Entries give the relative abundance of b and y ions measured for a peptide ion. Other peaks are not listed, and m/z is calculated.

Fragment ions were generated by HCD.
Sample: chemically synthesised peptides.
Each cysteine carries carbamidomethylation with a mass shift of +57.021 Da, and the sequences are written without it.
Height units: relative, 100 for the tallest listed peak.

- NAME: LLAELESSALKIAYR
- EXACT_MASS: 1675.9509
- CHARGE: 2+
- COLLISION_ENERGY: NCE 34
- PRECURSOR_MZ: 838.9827
Peak	m/z	I(rel)	annotation
1	175.119	19	y1
2	227.175	84	b2
3	298.213	37	b3
4	338.182	8	y2
5	409.219	29	y3
6	427.255	38	b4
7	461.279	2	y8^2
8	504.795	9	y9^2
9	522.303	25	y4
10	540.339	4	b5
11	569.317	10	y10^2
12	625.859	21	y11^2
13	650.398	28	y5
14	669.382	3	b6
15	690.380	14	y12^2
16	725.899	32	y13^2
17	756.414	1	b7
18	763.482	23	y6
19	782.441	8	y14^2
20	834.520	30	y7
21	914.483	2	b9
22	921.552	41	y8
23	1008.584	94	y9
24	1137.626	100	y10
25	1250.710	58	y11
26	1268.746	2	b12
27	1379.753	25	y12
28	1450.790	41	y13
29	1563.874	2	y14

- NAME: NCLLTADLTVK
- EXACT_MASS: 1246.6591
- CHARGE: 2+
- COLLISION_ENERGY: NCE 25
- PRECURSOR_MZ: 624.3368
Peak	m/z	I(rel)	annotation
1	147.113	3	y1
2	246.181	3	y2
3	275.081	77	b2
4	347.229	6	y3
5	388.165	67	b3
6	460.313	6	y4
7	501.249	16	b4
8	567.315	14	y10^2
9	575.340	9	y5
10	602.297	4	b5
11	646.377	21	y6
12	673.334	1	b6
13	747.425	88	y7
14	860.509	100	y8
15	973.593	81	y9

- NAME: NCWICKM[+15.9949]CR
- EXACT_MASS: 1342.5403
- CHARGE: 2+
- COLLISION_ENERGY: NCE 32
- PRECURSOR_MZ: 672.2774
Peak	m/z	I(rel)	annotation
1	175.119	32	y1
2	275.081	100	b2
3	335.150	11	y2
4	461.160	69	b3
5	482.185	15	y3
6	535.241	27	y7^2
7	574.244	10	b4
8	610.280	16	y4
9	615.256	31	y8^2
10	770.311	65	y5
11	883.395	48	y6
12	1069.474	37	y7

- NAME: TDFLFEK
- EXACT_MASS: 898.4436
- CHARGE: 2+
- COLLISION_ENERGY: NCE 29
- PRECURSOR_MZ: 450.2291
Peak	m/z	I(rel)	annotation
1	147.113	33	y1
2	217.082	52	b2
3	276.155	18	y2
4	342.192	4	y5^2
5	364.150	12	b3
6	423.224	49	y3
7	536.308	37	y4
8	683.376	100	y5
9	798.403	40	y6

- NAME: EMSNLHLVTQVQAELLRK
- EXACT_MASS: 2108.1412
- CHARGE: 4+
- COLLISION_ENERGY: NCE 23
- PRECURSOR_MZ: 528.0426
Peak	m/z	I(rel)	annotation
1	261.090	1	b2
2	395.903	4	y10^3
3	429.264	2	y7^2
4	478.798	5	y8^2
5	512.307	14	y13^3
6	542.827	6	y9^2
7	550.002	23	y14^3
8	588.016	27	y15^3
9	593.351	25	y10^2
10	617.027	100	y16^3
11	642.885	4	y11^2
12	660.707	5	y17^3
13	699.427	5	y12^2
14	729.462	4	y6
15	767.957	2	y13^2
16	857.520	2	y7

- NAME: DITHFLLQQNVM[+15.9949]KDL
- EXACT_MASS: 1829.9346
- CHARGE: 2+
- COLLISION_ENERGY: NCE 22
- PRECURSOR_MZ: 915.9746
Peak	m/z	I(rel)	annotation
1	375.224	19	y3
2	467.225	14	b4
3	522.259	18	y4
4	614.293	19	b5
5	621.328	4	y5
6	655.349	4	b11^2
7	727.377	21	b6
8	735.371	11	y6
9	751.395	19	y12^2
10	792.914	26	b13^2
11	801.919	35	y13^2
12	840.461	31	b7
13	850.427	100	b14^2
14	858.461	16	y14^2
15	863.429	14	y7
16	968.520	16	b8
17	991.488	16	y8
18	1096.579	13	b9
19	1104.572	11	y9
20	1210.621	9	b10
21	1217.656	17	y10
22	1309.690	22	b11
23	1364.724	11	y11
24	1456.725	14	b12

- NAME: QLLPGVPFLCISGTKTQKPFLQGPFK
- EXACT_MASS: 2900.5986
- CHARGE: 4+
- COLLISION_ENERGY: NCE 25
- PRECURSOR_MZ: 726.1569
Peak	m/z	I(rel)	annotation
1	147.113	2	y1
2	242.150	47	b2
3	355.234	52	b3
4	448.255	2	y4
5	467.263	7	y8^2
6	509.308	1	b5
7	531.311	1	y9^2
8	555.310	3	y15^3
9	593.005	2	y16^3
10	608.377	6	b6
11	645.864	2	y11^2
12	646.349	6	y17^3
13	684.043	3	y18^3
14	689.387	2	b19^3
15	689.398	2	y6
16	709.911	1	y12^2
17	765.417	73	y20^3
18	788.946	6	y14^2
19	798.440	4	y21^3
20	817.447	5	y22^3
21	832.462	15	y15^2
22	849.798	100	y23^3
23	852.498	3	b8
24	887.493	23	y24^3
25	889.004	8	y16^2
26	933.519	8	y8
27	969.019	11	y17^2
28	1025.561	4	y18^2
29	1099.096	1	y19^2
30	1147.622	16	y20^2
31	1225.667	1	y22^2

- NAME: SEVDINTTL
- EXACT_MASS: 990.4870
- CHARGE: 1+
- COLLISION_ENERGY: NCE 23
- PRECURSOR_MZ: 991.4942
Peak	m/z	I(rel)	annotation
1	431.177	55	b4
2	448.240	42	y4
3	544.261	96	b5
4	561.324	21	y5
5	658.304	55	b6
6	759.352	100	b7
7	775.420	12	y7
8	860.400	68	b8

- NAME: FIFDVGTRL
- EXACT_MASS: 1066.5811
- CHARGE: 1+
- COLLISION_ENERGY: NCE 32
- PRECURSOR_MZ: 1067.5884
Peak	m/z	I(rel)	annotation
1	261.160	11	b2
2	288.203	2	y2
3	408.228	2	b3
4	446.272	3	y4
5	523.255	18	b4
6	545.341	100	y5
7	622.324	4	b5
8	660.367	5	y6
9	679.345	2	b6
10	780.393	2	b7
11	936.494	8	b8

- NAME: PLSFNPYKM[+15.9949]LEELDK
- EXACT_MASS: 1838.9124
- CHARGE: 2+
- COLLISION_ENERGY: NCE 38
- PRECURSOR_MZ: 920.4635
Peak	m/z	I(rel)	annotation
1	147.113	53	y1
2	211.144	89	b2
3	262.140	69	y2
4	298.176	100	b3
5	375.224	27	y3
6	445.245	13	b4
7	504.266	31	y4
8	559.287	26	b5
9	633.309	28	y5
10	746.393	22	y6
11	893.428	15	y7
12	1021.523	17	y8
13	1281.640	15	y10

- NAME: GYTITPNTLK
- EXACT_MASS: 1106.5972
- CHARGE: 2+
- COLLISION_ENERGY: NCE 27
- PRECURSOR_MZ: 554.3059
Peak	m/z	I(rel)	annotation
1	147.113	38	y1
2	221.092	36	b2
3	260.197	8	y2
4	322.140	40	b3
5	444.263	8	y8^2
6	475.287	6	y4
7	536.271	26	b5
8	572.340	44	y5
9	673.388	100	y6
10	786.472	34	y7
11	887.520	33	y8

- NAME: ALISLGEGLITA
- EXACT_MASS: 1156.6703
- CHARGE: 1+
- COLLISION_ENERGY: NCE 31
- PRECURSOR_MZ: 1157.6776
Peak	m/z	I(rel)	annotation
1	185.128	32	b2
2	191.103	7	y2
3	298.213	30	b3
4	304.187	8	y3
5	385.245	73	b4
6	498.329	16	b5
7	555.350	25	b6
8	684.393	17	b7
9	741.414	100	b8
10	854.498	32	b9

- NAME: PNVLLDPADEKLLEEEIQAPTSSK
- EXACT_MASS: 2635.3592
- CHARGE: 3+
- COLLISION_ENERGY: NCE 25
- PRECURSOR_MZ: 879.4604
Peak	m/z	I(rel)	annotation
1	147.113	2	y1
2	212.103	63	b2
3	234.145	4	y2
4	311.171	90	b3
5	321.177	5	y3
6	416.232	1	y8^2
7	422.225	2	y4
8	424.255	54	b4
9	519.277	38	y5
10	537.340	36	b5
11	590.314	31	y6
12	609.796	2	y11^2
13	652.366	66	b6
14	653.356	28	b12^2
15	709.898	7	b13^2
16	718.373	23	y7
17	774.419	6	b14^2
18	786.928	6	y14^2
19	820.456	3	b8
20	831.457	17	y8
21	838.941	5	b15^2
22	851.449	14	y15^2
23	903.462	14	b16^2
24	908.962	3	y16^2
25	935.483	6	b9
26	944.481	3	y17^2
27	960.004	8	b17^2
28	960.500	19	y9
29	993.007	100	y18^2
30	1024.033	8	b18^2
31	1050.521	58	y19^2
32	1059.552	7	b19^2
33	1064.526	5	b10
34	1089.542	17	y10
35	1107.063	51	y20^2
36	1108.078	31	b20^2
37	1163.605	40	y21^2
38	1192.621	3	b11
39	1213.139	22	y22^2
40	1218.585	18	y11
41	1270.161	7	y23^2
42	1331.669	12	y12
43	1418.789	2	b13
44	1444.753	4	y13